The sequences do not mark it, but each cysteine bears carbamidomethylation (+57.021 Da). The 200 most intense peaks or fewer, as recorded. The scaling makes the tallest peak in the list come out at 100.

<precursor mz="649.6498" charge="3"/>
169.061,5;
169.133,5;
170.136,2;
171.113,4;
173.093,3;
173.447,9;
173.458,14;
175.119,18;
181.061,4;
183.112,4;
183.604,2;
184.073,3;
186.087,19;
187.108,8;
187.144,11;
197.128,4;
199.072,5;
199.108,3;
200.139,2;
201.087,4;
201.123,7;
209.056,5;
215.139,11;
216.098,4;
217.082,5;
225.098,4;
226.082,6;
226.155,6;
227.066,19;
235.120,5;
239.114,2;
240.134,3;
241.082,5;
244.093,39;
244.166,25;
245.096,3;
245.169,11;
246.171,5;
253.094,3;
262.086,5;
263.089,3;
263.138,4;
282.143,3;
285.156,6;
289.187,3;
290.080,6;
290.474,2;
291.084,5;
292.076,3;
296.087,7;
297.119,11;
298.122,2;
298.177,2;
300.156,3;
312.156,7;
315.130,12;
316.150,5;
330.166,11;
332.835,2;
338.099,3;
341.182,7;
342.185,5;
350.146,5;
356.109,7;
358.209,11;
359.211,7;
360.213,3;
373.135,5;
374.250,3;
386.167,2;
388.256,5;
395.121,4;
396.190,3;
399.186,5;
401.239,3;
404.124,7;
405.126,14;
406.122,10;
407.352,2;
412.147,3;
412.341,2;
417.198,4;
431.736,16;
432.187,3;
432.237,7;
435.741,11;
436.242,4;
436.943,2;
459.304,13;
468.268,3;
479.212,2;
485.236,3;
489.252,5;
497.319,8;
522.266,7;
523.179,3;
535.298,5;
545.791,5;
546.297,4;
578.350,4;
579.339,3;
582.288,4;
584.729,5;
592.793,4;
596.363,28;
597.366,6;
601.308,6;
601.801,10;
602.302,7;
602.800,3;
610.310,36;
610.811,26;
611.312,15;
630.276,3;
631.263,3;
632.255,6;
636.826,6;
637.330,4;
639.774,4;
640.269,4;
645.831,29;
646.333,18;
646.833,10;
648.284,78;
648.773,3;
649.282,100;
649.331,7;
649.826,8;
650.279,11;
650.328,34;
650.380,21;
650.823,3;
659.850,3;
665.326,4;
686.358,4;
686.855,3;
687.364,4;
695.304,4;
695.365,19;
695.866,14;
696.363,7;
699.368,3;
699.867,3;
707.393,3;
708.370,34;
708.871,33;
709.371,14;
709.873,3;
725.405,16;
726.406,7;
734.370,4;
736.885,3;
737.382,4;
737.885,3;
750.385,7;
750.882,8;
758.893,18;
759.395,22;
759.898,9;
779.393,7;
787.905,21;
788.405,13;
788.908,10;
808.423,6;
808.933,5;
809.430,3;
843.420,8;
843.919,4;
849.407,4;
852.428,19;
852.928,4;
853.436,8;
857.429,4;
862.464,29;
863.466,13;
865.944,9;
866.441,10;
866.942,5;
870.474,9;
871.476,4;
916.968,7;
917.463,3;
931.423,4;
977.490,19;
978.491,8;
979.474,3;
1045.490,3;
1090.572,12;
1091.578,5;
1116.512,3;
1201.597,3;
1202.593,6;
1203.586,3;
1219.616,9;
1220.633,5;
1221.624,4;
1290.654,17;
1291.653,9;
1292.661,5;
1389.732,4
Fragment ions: 459.304 (y(4)); 596.363 (y(5) +H); 725.405 (y(6) +E); 862.464 (y(7) +H); 431.736 (y(7)(2+)); 977.490 (y(8) +D); 489.252 (y(8)(2+)); 1090.572 (y(9) +I); 545.791 (y(9)(2+)); 1219.616 (y(10) +E); 610.310 (y(10)(2+)); 1290.654 (y(11) +A); 645.831 (y(11)(2+)); 1389.732 (y(12) +V); 695.365 (y(12)(2+)); 759.395 (y(13)(2+) +Q); 787.905 (y(14)(2+) +G); 852.428 (y(15)(2+) +E); 244.093 (b(2) +DQ); 373.135 (b(3) +E); 579.339 (y(5)-17); 707.393 (y(6)-18); 1201.597 (y(10)-18); 1202.593 (y(10)-17); 601.308 (y(10)-18(2+)); 601.801 (y(10)-17(2+)); 636.826 (y(11)-18(2+)); 686.358 (y(12)-18(2+)); 750.385 (y(13)-18(2+)); 750.882 (y(13)-17(2+)); 779.393 (y(14)-17(2+)); 843.420 (y(15)-18(2+)); 226.082 (b(2)-18); 227.066 (b(2)-17); 356.109 (b(3)-17); 412.147 (b(4)-18); 216.098 (a(2)); 171.113 (int(VA)); 173.093 (int(AE-28)); 186.087 (int(GQ)); 201.087 (int(AE)); 225.098 (int(DH-28)); 253.094 (int(DH)); 282.143 (int(VAE-18)); 285.156 (int(GQV)); 297.119 (int(QEG-18)); 300.156 (int(VAE)); 315.130 (int(QEG)); 245.096 (b(2) isotope); 298.122 (int(QEG-18) isotope); 432.237 (y(7)(2+) isotope); 546.297 (y(9)(2+) isotope); 597.366 (y(5) isotope); 602.302 (y(10)-17(2+) isotope); 602.800 (y(10)-17(2+) 2nd isotope); 610.811 (y(10)(2+) isotope); 611.312 (y(10)(2+) 2nd isotope); 637.330 (y(11)-18(2+) isotope); 646.333 (y(11)(2+) isotope); 646.833 (y(11)(2+) 2nd isotope); 686.855 (y(12)-18(2+) isotope); 695.866 (y(12)(2+) isotope); 696.363 (y(12)(2+) 2nd isotope); 726.406 (y(6) isotope); 759.898 (y(13)(2+) isotope); 788.405 (y(14)(2+) isotope); 788.908 (y(14)(2+) 2nd isotope); 843.919 (y(15)-18(2+) isotope); 852.928 (y(15)(2+) isotope); 863.466 (y(7) isotope); 978.491 (y(8) isotope); 1091.578 (y(9) isotope); 1203.586 (y(10)-17 isotope); 1291.653 (y(11) isotope); 1292.661 (y(11) 2nd isotope)
Proposed peptide: DQEGQVAEIDHEHGRVK (prob. 0.99)
PTMs: none | Molecular formula: C80H127N27O30 | Calculated monoisotopic mass: 1945.9242 Da | Precursor error: +1.7 ppm | Bonds covered: 12 of 16 | Precursor neutral mass: 1945.928 Da | Order not fixed by the main ion series: D1-Q2, G14-K17

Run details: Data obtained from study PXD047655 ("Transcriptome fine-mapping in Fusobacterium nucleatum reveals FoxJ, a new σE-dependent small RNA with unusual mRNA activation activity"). Origin (species): Fusobacterium nucleatum subsp. nucleatum ATCC 23726. Recorded for this sample: strain: ATCC 23726; material: cells; genome: NZ_CP028109.1. For digestion, trypsin was used. MS/MS on Orbitrap Fusion, fragmentation by HCD.